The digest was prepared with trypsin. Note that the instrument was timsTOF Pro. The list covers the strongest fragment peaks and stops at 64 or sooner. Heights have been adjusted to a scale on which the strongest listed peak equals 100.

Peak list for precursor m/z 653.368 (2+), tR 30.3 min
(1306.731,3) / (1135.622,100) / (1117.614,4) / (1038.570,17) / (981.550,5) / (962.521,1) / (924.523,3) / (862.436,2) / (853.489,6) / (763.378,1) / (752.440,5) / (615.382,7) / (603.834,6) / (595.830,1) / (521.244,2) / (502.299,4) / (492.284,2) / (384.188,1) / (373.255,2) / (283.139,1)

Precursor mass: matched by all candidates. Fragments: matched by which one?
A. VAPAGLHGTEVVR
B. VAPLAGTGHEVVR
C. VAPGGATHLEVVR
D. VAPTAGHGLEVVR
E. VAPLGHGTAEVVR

Choose C, VAPGGATHLEVVR. b and y ions matched: 5 for A, 5 for B, 10 for C, 6 for D and 5 for E.

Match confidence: 99%
Peaks accounted for: 283.14 [APGG internal], 373.26 [y3], 384.19 [PGGAT internal], 502.30 [y4], 521.24 [PGGATH internal], 603.83 [y12^2], 615.38 [y5], 752.44 [y6], 853.49 [y7], 924.52 [y8], 981.55 [y9], 1038.57 [y10], 1117.61 [y11-H2O], 1135.62 [y11]